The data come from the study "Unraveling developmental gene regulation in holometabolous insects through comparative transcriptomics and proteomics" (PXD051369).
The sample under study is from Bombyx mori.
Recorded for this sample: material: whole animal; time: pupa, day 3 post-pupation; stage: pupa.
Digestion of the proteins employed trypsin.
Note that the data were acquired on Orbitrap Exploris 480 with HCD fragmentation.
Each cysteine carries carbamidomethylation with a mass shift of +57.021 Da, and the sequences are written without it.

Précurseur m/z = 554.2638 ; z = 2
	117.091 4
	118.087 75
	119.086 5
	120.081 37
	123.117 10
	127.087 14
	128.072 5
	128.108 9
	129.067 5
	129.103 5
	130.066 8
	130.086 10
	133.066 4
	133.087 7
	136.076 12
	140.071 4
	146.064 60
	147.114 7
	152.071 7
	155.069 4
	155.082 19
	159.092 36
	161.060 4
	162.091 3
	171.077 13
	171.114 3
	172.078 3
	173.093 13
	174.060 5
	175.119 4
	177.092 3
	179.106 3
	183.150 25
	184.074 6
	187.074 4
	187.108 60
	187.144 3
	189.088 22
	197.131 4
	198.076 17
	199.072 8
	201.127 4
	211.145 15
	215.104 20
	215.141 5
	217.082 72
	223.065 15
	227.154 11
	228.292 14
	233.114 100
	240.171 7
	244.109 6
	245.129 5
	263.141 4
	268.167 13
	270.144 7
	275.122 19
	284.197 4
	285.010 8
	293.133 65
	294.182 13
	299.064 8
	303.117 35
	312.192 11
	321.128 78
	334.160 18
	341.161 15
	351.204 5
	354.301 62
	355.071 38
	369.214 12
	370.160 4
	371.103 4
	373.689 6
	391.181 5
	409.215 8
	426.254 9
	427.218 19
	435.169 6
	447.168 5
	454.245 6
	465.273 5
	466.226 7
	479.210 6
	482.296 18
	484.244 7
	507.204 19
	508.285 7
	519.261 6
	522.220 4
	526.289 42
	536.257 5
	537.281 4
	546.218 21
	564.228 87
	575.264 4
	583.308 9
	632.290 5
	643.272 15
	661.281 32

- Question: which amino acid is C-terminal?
  Valine, written V.

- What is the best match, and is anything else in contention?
  [Delta:H(2)C(2)]-M[Oxidation]FWGPLTDV [probable]

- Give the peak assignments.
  {"y1": 118.087, "imm F": 120.081, "GP-CO internal": 127.087, "a1": 146.064, "GP internal": 155.082, "imm W": 159.092, "b1": 174.060, "PL-CO internal": 183.150, "LT-CO internal": 187.144, "TD-CO internal": 189.088, "LT-H2O internal": 197.131, "TD-H2O internal": 199.072, "PL internal": 211.145, "y2-H2O": 215.104, "LT internal": 215.141, "TD internal": 217.082, "y2": 233.114, "WG internal": 244.109, "GPL internal": 268.167, "a2": 293.133, "PLT-H2O internal": 294.182, "b2-H2O": 303.117, "PLT internal": 312.192, "b2": 321.128, "y3": 334.160, "WGP internal": 341.161, "GPLT internal": 369.214, "PLTD internal": 427.218, "WGPL internal": 454.245, "a3": 479.210, "b3": 507.204, "y5-H2O": 526.289, "b4-H2O": 546.218, "b4": 564.228, "y6-H2O": 583.308, "b5-H2O": 643.272, "b5": 661.281}

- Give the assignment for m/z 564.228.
  m/z 564.228 is identified as b4, representing the first 4 residues (MFWG), charge 1+.